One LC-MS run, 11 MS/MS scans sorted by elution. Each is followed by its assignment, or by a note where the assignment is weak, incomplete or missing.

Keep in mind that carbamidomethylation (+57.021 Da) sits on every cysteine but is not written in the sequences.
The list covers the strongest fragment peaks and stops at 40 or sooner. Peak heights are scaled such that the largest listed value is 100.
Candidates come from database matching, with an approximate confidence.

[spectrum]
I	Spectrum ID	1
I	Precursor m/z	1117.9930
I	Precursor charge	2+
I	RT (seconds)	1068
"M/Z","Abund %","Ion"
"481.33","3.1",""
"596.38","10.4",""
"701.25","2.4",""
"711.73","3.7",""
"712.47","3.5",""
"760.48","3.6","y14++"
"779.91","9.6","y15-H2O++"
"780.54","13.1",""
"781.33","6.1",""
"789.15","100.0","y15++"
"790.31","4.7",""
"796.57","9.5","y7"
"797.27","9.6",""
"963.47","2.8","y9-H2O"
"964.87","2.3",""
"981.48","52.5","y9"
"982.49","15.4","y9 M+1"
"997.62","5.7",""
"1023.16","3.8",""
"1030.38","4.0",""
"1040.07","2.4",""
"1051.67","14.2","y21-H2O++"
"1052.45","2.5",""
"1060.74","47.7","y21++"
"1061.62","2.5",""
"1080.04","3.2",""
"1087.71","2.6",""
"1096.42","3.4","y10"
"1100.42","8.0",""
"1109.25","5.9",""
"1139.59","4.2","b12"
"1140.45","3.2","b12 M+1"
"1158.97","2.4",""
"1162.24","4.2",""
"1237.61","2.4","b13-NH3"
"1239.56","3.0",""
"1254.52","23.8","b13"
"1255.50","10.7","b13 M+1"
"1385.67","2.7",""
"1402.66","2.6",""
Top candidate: DGNP[Oxidation]GSDGPP[Oxidation]GRDGQP[Oxidation]GHKGER
Certainty: 0.40

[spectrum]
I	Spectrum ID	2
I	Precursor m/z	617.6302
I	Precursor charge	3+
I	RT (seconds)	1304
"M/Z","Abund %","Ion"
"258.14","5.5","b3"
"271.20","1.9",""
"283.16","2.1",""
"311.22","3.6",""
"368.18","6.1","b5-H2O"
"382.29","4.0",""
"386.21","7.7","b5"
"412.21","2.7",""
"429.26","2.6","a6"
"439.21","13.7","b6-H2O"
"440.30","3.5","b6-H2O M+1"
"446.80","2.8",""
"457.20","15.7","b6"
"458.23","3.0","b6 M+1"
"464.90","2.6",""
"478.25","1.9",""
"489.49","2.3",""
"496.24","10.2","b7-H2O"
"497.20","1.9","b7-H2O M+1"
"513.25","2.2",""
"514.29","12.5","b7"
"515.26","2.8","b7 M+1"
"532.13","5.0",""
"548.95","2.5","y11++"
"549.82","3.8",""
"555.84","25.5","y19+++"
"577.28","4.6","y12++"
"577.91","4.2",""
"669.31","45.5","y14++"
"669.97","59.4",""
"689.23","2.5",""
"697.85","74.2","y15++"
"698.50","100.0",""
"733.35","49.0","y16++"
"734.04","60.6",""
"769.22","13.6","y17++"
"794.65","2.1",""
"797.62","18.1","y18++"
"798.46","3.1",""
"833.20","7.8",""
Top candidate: GEAGAAGPSGPAGPRGSP[Oxidation]GER
Certainty: 0.60
Lower-ranked matches: GEAGAAGPSGPAGP[Oxidation]RGSPGER (0.10)
The site of the modification is ambiguous.

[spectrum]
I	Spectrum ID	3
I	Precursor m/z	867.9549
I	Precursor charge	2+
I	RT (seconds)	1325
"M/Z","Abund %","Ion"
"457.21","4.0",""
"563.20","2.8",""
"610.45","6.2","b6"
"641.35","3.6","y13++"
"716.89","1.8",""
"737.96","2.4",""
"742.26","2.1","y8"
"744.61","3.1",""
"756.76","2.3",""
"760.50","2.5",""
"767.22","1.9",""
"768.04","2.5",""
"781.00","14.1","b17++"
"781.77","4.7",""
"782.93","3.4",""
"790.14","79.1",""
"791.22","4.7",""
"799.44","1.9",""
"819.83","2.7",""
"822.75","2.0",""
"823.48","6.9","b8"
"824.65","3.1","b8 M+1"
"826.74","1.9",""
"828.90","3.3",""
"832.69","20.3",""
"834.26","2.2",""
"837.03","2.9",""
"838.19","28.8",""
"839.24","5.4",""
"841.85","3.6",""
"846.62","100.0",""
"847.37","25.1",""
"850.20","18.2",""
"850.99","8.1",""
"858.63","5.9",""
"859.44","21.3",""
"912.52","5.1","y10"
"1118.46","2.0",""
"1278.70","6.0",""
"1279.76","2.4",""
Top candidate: GLPGERGRP[Oxidation]GPP[Oxidation]GTAGAR
Certainty: 0.70

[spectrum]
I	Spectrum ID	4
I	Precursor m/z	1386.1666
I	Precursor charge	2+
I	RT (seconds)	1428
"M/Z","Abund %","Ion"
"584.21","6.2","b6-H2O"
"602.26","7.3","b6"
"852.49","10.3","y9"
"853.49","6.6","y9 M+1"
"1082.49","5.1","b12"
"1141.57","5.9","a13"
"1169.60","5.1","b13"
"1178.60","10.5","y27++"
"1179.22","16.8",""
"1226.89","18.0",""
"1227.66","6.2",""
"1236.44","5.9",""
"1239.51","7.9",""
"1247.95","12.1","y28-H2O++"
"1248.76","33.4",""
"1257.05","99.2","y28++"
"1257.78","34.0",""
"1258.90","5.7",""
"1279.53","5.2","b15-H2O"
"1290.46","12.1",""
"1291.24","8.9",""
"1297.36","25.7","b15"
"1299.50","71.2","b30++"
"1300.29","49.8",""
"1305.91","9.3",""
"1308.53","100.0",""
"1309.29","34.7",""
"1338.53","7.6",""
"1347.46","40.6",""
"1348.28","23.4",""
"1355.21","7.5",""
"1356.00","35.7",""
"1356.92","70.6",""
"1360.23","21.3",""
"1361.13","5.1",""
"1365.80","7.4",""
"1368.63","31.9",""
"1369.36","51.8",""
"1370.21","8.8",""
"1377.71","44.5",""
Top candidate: SGDRGETGPAGPSGAP[Oxidation]GPAGARGAP[Oxidation]GPQGPR
Certainty: 0.25

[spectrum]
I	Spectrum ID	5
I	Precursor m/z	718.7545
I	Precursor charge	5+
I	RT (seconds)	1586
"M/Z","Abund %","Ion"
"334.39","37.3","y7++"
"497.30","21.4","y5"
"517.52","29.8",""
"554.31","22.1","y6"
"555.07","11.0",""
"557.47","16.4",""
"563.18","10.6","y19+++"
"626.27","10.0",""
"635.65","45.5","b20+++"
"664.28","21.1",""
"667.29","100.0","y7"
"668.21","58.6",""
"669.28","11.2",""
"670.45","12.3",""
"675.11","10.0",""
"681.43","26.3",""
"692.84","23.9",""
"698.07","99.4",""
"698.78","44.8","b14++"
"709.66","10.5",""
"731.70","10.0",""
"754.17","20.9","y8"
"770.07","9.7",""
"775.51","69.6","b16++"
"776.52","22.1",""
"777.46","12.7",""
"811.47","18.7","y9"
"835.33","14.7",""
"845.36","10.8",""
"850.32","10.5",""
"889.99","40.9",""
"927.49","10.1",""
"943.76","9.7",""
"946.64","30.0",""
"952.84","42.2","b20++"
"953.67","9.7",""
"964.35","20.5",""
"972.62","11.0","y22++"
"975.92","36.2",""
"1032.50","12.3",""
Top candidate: GSNGIKGHRGFP[Oxidation]GNPGPP[Oxidation]GSP[Oxidation]GAAGHQGAIGSP[Oxidation]GPAGPR
Certainty: 0.20
Lower-ranked matches: GSNGIKGHRGFPGNP[Oxidation]GPP[Oxidation]GSP[Oxidation]GAAGHQGAIGSP[Oxidation]GPAGPR (0.05)
The site of the modification is ambiguous.

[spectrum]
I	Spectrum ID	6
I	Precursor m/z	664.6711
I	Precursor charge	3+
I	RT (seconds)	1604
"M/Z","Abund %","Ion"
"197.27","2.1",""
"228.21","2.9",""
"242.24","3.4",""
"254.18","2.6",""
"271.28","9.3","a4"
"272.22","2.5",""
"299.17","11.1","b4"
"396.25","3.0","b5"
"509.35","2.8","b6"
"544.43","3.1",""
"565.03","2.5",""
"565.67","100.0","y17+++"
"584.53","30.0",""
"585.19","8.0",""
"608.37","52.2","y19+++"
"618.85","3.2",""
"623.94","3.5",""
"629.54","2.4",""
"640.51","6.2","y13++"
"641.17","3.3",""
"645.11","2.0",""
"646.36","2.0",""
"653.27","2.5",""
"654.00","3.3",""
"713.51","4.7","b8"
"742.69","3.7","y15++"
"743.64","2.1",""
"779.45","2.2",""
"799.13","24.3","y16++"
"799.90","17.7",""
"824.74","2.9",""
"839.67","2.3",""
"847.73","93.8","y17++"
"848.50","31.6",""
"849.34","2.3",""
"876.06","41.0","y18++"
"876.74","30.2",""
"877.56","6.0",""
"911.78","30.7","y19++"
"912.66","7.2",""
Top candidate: GLAGPP[Oxidation]GM[Oxidation]P[Oxidation]GPRGSP[Oxidation]GPQGIK
Certainty: 0.15
Lower-ranked matches: GLAGPP[Oxidation]GM[Oxidation]PGPRGSP[Oxidation]GP[Oxidation]QGIK (0.10); GLAGPP[Oxidation]GM[Oxidation]P[Oxidation]GP[Oxidation]RGSPGPQGIK (0.05)
The site of the modification is ambiguous.

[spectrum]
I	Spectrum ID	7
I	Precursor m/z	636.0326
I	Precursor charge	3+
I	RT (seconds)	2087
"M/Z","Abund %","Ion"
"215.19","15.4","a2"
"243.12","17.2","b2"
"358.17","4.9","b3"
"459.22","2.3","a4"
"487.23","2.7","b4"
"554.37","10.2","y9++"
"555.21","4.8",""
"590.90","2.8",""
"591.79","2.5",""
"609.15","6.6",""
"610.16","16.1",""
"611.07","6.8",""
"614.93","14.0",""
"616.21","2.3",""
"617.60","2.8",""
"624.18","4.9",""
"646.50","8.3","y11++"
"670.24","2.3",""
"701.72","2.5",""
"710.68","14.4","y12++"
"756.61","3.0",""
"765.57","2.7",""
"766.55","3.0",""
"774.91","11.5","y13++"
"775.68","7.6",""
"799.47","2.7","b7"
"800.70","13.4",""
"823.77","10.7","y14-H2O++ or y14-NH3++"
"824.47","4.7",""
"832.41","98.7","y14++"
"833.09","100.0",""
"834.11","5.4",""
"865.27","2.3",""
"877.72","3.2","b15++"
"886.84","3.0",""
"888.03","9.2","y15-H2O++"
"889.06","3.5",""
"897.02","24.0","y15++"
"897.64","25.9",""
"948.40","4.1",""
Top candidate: IEDEQALGM[Oxidation]QLQK[Label:13C(6)]K[Label:13C(6)]IK[Label:13C(6)]
Certainty: 0.99
Modified residues: oxidation on M9, a heavy SILAC label on K13, a heavy SILAC label on K14 and a heavy SILAC label on K16 | Chemical formula: C63[13C]18H142N22O27S | Bonds covered: 7 of 15 | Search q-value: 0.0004

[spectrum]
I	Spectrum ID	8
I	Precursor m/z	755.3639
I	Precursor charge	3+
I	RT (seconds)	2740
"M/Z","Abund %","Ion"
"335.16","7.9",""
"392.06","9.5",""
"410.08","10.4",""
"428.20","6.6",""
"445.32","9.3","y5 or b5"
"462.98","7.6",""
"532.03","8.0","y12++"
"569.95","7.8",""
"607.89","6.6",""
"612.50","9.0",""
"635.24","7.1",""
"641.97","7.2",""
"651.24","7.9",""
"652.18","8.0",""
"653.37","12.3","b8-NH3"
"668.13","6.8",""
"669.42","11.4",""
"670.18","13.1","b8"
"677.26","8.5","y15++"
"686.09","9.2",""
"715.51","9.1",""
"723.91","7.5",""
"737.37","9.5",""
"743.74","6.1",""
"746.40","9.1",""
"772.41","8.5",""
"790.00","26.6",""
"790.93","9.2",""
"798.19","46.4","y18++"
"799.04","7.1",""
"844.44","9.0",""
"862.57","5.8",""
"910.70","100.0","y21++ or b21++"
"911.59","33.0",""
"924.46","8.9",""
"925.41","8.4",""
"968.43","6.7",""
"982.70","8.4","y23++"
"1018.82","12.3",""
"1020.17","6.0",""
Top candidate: GENGSPGAP[Oxidation]GAPGHP[Oxidation]GPPGPVGPSGK
Certainty: 0.10
Lower-ranked matches: GENGSPGAP[Oxidation]GAPGHPGPP[Oxidation]GPVGPSGK (0.10); GENGSPGAP[Oxidation]GAP[Oxidation]GHPGPPGPVGPSGK (0.05)
The site of the modification is ambiguous.

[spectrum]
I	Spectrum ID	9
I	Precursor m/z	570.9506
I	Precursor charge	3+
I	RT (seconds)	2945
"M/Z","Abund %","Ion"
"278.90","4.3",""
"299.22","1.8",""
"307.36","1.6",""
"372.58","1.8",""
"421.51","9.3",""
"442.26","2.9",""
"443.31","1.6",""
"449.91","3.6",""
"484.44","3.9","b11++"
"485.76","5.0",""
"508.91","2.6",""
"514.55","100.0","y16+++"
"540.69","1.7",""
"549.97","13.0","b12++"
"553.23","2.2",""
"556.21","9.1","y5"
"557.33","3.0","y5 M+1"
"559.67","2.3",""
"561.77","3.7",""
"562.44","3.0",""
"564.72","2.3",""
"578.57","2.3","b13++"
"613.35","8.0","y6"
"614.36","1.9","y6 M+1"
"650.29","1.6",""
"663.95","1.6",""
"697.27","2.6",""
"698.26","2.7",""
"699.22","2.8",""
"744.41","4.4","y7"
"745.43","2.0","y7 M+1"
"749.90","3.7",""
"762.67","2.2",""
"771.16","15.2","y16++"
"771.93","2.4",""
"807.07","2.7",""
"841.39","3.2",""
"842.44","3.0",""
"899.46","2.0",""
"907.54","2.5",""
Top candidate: GLP[Oxidation]GADGRAGVMGPP[Oxidation]GNR
Certainty: 0.35
Lower-ranked matches: GLP[Oxidation]GADGRAGVMGP[Oxidation]PGNR (0.05)
The site of the modification is ambiguous.

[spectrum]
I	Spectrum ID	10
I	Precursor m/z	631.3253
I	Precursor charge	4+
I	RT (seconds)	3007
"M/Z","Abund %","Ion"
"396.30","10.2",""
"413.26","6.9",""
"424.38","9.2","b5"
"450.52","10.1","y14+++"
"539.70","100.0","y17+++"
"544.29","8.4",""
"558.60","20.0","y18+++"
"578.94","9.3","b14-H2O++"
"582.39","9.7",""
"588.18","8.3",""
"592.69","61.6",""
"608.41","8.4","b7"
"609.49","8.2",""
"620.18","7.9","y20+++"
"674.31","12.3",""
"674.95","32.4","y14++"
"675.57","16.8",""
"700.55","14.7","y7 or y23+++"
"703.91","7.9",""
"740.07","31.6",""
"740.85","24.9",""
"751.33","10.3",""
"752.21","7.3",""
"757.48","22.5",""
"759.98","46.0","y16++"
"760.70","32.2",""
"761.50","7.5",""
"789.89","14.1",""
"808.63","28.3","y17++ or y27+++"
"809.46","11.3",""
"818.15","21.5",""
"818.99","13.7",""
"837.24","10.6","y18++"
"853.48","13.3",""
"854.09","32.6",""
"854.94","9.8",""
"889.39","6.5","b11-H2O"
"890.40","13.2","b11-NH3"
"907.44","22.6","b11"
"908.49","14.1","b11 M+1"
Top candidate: VGPP[Oxidation]GPSGNAGPP[Oxidation]GPP[Oxidation]GPVGKEGGKGPR
Certainty: 0.30

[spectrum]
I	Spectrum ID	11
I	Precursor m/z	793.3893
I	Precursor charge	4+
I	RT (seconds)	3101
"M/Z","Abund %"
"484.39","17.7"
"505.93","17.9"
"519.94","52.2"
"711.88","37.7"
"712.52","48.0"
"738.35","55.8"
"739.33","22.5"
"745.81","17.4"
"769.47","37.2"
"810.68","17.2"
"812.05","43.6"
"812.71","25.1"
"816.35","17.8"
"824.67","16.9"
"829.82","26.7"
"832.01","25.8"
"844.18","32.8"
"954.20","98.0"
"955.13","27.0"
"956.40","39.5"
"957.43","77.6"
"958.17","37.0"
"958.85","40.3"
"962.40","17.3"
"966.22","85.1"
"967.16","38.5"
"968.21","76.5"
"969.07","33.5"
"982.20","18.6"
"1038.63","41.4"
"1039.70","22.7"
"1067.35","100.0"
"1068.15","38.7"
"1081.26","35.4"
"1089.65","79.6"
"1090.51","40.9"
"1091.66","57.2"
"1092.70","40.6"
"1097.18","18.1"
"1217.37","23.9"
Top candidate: unassigned

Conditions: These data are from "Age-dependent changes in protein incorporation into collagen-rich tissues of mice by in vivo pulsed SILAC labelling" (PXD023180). Species sampled: Mus musculus. Cleavage enzyme: trypsin. Fragmentation method: CID. The fragment scans are low resolution (about ±0.5 m/z).